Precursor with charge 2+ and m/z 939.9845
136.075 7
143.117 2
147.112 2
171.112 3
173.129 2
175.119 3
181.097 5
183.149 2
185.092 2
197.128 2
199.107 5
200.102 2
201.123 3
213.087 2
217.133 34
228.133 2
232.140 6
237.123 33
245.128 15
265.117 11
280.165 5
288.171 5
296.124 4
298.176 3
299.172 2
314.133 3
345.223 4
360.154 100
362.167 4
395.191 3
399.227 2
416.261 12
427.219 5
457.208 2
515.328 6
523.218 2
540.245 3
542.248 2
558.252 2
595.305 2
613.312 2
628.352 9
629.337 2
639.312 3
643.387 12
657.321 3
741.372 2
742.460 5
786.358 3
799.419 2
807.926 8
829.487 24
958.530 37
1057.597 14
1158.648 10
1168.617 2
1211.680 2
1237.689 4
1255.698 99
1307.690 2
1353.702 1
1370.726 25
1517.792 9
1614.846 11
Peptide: unidentified
Precursor neutral mass: 1877.954 Da

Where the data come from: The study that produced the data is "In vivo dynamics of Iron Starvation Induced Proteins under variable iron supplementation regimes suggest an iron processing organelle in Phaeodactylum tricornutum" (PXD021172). The sample was obtained from Phaeodactylum tricornutum. Sample conditions: material: cells. Cleavage enzyme: trypsin. Instrument: Q Exactive Plus.